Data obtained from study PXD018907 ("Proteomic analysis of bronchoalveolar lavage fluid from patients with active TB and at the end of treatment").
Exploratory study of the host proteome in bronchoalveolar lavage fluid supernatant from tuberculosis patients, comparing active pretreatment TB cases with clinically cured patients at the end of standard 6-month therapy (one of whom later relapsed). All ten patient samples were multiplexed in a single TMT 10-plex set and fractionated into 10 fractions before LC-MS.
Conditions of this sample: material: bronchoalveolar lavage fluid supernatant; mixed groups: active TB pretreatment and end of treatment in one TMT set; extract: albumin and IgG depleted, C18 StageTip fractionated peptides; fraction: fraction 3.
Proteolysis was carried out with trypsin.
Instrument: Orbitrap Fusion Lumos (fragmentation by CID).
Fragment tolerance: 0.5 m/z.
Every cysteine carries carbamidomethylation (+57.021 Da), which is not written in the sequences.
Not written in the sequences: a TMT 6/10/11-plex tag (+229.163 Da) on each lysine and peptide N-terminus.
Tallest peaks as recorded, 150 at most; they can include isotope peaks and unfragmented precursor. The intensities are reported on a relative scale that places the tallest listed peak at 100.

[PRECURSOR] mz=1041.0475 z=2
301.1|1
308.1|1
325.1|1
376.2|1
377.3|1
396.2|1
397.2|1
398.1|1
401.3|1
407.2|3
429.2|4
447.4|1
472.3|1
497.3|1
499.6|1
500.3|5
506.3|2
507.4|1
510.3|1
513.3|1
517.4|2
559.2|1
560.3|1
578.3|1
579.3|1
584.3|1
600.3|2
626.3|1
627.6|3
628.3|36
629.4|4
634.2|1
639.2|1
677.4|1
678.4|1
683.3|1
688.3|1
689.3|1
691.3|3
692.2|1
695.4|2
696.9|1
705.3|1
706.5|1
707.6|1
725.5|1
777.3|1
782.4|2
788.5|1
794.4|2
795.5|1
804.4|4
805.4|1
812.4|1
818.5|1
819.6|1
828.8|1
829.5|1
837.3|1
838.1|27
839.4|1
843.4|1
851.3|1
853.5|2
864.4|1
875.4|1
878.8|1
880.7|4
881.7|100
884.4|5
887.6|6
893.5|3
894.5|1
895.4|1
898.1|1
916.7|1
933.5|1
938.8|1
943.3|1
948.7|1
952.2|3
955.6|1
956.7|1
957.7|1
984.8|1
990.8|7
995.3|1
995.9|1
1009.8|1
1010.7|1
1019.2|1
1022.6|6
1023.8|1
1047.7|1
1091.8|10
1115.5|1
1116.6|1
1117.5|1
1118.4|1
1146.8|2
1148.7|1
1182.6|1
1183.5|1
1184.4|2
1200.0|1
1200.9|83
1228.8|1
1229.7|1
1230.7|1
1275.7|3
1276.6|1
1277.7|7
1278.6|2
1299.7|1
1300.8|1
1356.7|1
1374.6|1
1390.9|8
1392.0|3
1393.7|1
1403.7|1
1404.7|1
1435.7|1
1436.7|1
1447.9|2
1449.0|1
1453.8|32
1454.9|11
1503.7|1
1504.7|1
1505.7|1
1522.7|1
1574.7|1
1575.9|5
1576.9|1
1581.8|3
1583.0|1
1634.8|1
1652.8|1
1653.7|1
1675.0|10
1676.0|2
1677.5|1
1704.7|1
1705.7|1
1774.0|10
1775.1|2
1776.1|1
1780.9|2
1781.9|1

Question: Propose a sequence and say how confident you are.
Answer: AQAQPGVPLGELGQVVEC
Certainty: 99%

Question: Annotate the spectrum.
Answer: 407.2 y3, 429.2 b2, 500.3 b3, 506.3 y4, 507.4 y4 M+1, 600.3 a4, 628.3 b4, 629.4 b4 M+1, 691.3 y6, 692.2 y6 M+1, 804.4 y7, 805.4 y7 M+1, 853.5 a7, 881.7 b7, 1091.8 b9, 1277.7 b11, 1278.6 b11 M+1, 1390.9 b12, 1392.0 b12 M+1, 1447.9 b13, 1449.0 b13 M+1, 1453.8 y14, 1454.9 y14 M+1, 1575.9 b14, 1576.9 b14 M+1, 1581.8 y15, 1583.0 y15 M+1, 1675.0 b15, 1676.0 b15 M+1, 1774.0 b16, 1775.1 b16 M+1

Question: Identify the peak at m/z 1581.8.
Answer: The signal at m/z 1581.8 corresponds to y15, namely the last 15 residues (QPGVPLGELGQVVEC), charge 1+.

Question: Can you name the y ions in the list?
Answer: y3, y4, y6, y7, y14 and y15.